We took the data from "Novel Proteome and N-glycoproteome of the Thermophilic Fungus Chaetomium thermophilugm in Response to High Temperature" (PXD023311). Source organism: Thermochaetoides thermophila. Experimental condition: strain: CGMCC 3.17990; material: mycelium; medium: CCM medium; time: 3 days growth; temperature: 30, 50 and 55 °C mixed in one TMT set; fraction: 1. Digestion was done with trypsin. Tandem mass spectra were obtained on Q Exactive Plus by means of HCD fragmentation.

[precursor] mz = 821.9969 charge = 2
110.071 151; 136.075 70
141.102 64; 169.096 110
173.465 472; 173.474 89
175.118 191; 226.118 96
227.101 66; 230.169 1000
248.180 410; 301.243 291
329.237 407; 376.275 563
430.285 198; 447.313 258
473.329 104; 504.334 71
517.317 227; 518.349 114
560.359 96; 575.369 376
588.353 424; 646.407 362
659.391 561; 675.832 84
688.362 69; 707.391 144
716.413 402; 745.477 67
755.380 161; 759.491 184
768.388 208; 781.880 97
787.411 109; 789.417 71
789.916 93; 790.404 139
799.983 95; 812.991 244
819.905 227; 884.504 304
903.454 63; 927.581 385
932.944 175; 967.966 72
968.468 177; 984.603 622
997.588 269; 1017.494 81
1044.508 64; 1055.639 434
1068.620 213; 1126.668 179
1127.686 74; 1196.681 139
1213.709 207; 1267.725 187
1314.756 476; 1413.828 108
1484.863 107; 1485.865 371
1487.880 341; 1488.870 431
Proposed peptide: [TMT6plex]-VTSAAGPALAGAAK[TMT6plex] [confident, 99%]
Modifications: a TMT 6/10/11-plex tag on the N-terminus and a TMT 6/10/11-plex tag on K14; Chemical formula: C67[13C]8H129N17[15N]2O21; Calculated monoisotopic mass: 1641.9820 Da; From protein: ATP synthase-like protein (CTHT_0058350, G0SCT4); Protein positions: 62-75; Residues the ladder does not order: P7-A8
Assigned peaks: 230.169 is cleaved tag, 984.603 is y9, 376.275 is y1, 659.391 is b5, 1314.756 is y13, 1055.639 is y10, 588.353 is b4, 329.237 is b1, 716.413 is b6, 927.581 is y8, 575.369 is y4, 646.407 is y5, 884.504 is b8, 301.243 is a1, 997.588 is b9, 447.313 is y2, 812.991 is p-H2O++, 517.317 is b3, 1068.620 is b10, 1213.709 is y12, 430.285 is b2, 1267.725 is b13, 759.491 is y6, 1126.668 is y11, 1196.681 is b12, 518.349 is y3, 169.096 is internal-PA, 560.359 is a4, 226.118 is internal-AGP, 141.102 is internal-PA-CO